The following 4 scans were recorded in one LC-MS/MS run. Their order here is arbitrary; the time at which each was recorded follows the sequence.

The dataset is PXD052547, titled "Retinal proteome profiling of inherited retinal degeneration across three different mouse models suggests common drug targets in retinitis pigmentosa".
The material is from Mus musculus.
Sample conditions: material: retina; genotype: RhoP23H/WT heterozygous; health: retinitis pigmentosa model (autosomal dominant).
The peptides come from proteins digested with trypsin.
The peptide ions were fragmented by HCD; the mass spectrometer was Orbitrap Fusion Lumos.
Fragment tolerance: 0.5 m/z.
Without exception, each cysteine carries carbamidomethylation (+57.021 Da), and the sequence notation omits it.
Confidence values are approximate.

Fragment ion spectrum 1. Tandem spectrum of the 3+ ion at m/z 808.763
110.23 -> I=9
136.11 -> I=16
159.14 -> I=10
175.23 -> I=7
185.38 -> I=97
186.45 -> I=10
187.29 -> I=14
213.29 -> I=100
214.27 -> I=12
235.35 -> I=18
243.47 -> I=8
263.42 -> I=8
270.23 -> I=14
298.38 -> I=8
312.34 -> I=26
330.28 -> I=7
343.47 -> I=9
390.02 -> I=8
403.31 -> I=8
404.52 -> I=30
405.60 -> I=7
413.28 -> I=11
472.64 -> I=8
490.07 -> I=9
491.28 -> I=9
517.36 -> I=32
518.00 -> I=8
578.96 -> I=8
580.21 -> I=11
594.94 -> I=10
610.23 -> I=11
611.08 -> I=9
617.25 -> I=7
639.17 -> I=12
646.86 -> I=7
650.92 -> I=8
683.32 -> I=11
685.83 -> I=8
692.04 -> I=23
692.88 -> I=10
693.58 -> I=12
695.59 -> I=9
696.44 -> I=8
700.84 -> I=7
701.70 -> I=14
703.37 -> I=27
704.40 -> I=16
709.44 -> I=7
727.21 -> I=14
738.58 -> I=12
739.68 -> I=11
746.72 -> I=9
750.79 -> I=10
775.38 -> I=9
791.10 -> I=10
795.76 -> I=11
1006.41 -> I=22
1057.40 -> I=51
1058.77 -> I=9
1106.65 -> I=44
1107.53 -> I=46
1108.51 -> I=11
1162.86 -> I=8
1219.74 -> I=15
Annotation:
  110.23 imm. H
  159.14 imm. W
  175.23 y1
  185.38 a2
  213.29 b2
  312.34 b3
  404.52 y3
  405.60 y3 M+1
  413.28 b4
  517.36 y4
  703.37 y5
  704.40 y5 M+1
  1006.41 y18^2+
  1057.40 y19^2+
  1106.65 y20^2+
Assignment: VLVTSVPHAM(+15.99)TGGDVLQWITQR, 99%
RT (min): 70.2

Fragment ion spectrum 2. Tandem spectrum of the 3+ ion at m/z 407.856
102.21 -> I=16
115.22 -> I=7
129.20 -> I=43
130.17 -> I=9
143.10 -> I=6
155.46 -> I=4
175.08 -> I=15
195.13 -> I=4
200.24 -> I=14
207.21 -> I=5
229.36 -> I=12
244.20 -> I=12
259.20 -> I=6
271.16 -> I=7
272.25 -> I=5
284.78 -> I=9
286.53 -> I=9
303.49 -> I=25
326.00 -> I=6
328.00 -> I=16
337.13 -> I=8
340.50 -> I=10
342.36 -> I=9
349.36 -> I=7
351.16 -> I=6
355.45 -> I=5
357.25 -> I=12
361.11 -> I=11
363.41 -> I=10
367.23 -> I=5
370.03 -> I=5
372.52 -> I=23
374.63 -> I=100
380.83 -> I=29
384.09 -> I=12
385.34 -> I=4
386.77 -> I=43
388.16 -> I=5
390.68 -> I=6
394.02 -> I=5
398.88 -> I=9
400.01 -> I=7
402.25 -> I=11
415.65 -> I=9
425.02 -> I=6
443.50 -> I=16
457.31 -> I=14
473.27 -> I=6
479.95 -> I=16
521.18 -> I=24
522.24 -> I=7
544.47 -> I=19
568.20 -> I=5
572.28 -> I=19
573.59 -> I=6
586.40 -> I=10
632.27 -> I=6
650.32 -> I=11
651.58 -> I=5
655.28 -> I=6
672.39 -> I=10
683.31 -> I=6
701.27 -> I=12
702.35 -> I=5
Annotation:
  129.20 b3^2+
  175.08 y1
  200.24 b2
  326.00 y5^2+
  342.36 b7-18^2+
  357.25 y3-17
  374.63 y3
  402.25 p-18^3+
  521.18 y4
  522.24 y4 M+1
  572.28 b6
  650.32 y5
  701.27 b7
  702.35 b7 M+1
Assignment: AKGDAEEM(+15.99)AQR, 99%
RT (min): 25.0

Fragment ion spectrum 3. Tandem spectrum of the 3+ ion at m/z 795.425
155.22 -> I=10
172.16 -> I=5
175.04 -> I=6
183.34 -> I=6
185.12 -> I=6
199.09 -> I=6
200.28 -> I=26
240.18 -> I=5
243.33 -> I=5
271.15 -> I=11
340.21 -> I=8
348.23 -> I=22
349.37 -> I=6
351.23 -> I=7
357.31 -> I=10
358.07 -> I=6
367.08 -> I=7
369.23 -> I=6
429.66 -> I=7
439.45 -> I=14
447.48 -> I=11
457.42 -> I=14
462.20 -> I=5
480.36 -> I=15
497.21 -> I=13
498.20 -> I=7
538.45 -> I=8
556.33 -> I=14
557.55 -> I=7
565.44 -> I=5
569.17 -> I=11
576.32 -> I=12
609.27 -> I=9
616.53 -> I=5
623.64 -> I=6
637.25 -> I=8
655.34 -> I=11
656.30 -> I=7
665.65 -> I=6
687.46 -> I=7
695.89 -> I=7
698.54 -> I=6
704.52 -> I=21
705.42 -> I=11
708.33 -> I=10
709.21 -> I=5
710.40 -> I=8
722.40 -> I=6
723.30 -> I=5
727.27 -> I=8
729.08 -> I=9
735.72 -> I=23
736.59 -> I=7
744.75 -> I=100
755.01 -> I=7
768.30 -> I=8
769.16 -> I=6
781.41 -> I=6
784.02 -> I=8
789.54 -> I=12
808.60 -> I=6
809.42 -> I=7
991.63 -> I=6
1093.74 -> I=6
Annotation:
  172.16 a2
  200.28 b2
  243.33 a3
  271.15 b3
  340.21 b4-18
  348.23 y3
  447.48 y4
  457.42 b5
  538.45 b6-18
  556.33 b6
  576.32 y5
  655.34 b7
  695.89 y13^2+
  704.52 y6
  705.42 y6 M+1
  744.75 y14^2+
  789.54 p-18^3+
  991.63 y9
Assignment: AQASVVVLEPGTIQTSVQEVNSK, 99%
RT (min): 64.1

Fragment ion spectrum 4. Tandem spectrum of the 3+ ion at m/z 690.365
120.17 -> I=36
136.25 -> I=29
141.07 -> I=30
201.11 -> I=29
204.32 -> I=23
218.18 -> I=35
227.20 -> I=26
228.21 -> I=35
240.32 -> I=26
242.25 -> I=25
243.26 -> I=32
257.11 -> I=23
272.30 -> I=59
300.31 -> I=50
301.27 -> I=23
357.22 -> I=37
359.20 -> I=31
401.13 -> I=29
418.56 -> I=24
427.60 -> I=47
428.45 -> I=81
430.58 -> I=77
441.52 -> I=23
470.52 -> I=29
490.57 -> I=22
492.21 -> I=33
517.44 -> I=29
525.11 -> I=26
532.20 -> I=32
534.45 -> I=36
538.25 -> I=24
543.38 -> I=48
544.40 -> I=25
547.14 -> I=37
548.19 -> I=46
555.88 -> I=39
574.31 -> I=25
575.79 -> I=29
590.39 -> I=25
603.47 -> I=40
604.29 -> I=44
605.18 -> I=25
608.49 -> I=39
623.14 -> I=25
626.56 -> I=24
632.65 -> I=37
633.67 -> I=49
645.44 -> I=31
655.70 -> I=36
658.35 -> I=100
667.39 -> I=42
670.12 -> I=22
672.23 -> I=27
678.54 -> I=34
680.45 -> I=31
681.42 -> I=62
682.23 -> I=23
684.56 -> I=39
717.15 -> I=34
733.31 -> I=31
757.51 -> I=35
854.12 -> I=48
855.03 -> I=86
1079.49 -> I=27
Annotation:
  218.18 b2
  359.20 y3
  492.21 y9^2+
  543.38 y5
  555.88 y10^2+
  604.29 b6
  608.49 b11^2+
  658.35 y6
  684.56 p-18^3+
  733.31 y13^2+
  757.51 y7
Assignment: GCTGDLLEIQQPVDLAALR, 99%
RT (min): 76.0